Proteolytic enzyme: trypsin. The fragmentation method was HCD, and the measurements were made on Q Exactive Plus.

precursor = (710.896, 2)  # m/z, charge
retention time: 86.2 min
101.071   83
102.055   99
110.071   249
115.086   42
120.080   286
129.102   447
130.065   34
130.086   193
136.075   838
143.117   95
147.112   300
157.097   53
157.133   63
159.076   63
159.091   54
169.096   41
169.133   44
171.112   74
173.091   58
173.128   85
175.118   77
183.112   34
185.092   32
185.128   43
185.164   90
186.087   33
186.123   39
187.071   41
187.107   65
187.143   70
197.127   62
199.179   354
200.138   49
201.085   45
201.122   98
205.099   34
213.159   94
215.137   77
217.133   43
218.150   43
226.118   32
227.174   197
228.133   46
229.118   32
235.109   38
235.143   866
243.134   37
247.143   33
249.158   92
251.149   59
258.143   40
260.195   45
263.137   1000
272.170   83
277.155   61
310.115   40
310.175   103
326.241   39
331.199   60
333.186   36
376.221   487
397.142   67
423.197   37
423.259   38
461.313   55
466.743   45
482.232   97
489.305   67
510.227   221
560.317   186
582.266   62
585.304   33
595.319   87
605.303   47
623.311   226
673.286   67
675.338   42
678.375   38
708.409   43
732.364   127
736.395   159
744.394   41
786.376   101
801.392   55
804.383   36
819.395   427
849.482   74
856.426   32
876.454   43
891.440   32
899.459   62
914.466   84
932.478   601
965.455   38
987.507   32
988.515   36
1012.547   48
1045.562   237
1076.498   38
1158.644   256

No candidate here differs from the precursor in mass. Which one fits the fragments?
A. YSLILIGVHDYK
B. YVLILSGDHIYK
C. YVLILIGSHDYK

The answer is YVLILSGDHIYK, option B. Totals of matched b and y ions: 2 for A, 14 for B and 10 for C.

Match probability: 0.99
Fragment annotation: 110.071 immonium H | 129.102 y1-H2O | 130.086 y1-NH3 | 136.075 immonium Y | 147.112 y1 | 173.128 LS-CO internal | 183.112 LS-H2O internal | 185.164 VL-CO internal | 199.179 LI-CO internal | 201.122 LS internal | 213.159 VL internal | 227.174 LI internal | 235.143 a2 | 249.158 IY-CO internal | 251.149 HI internal | 258.143 LSG internal | 263.137 b2 | 277.155 IY internal | 310.115 GDH internal | 310.175 y2 | 326.241 VLI internal | 376.221 b3 | 397.142 SGDH internal | 423.197 GDHI internal | 423.259 y3 | 461.313 a4 | 466.743 y8++ | 489.305 b4 | 560.317 y4 | 675.338 y5 | 732.364 y6 | 801.392 y7-H2O | 819.395 y7 | 914.466 y8-H2O | 932.478 y8 | 1045.562 y9 | 1158.644 y10